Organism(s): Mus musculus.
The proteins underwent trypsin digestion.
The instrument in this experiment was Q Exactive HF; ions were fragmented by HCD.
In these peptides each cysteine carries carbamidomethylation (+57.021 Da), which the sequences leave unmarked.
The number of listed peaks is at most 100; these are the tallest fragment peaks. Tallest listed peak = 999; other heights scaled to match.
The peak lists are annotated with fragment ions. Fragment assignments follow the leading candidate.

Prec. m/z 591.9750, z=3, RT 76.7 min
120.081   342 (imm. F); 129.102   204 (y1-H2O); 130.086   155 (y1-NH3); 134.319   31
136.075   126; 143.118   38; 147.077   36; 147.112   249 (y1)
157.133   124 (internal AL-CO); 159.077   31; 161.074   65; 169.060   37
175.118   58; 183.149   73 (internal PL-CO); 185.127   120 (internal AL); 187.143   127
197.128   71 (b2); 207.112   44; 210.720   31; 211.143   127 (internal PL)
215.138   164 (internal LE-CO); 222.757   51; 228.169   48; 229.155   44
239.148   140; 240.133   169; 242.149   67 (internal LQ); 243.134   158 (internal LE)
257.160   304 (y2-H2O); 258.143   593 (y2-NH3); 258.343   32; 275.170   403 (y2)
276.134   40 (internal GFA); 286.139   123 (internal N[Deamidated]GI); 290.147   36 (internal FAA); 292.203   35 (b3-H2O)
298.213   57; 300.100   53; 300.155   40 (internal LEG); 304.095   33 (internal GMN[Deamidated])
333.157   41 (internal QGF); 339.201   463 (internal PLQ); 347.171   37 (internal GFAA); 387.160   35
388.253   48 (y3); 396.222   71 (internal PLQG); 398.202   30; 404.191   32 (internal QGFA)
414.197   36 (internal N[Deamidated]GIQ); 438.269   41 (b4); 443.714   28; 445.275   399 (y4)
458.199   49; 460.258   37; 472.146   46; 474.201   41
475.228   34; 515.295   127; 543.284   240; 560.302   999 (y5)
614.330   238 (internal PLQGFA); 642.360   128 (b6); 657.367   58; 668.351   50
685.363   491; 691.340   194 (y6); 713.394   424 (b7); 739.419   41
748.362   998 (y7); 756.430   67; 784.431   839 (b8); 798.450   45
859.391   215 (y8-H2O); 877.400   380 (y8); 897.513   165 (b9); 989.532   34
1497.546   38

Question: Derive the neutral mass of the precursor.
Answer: 1772.903 Da, from (m/z − 1.00728) × 3.

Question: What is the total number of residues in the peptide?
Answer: 17 amino acid residues.

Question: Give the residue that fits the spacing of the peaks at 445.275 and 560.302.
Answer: They sit 115.027 apart, and that matches asparagine (N) with deamidation (residue mass 115.027).

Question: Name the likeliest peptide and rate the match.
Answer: VPLQGFAALEGMN[Deamidated]GIQK
Assignment confidence: very strong

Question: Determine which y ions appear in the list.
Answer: y1, y2, y3, y4, y5, y6, y7 and y8.

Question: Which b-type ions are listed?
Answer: b2, b4, b6, b7, b8 and b9.

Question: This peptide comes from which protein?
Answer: E3 ubiquitin-protein ligase HUWE1 (Huwe1, Q7TMY8), residues 4309 to 4325.

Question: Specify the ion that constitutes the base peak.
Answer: The annotation at m/z 560.302 is y5, which stands for the last 5 residues (NGIQK), charge 1+.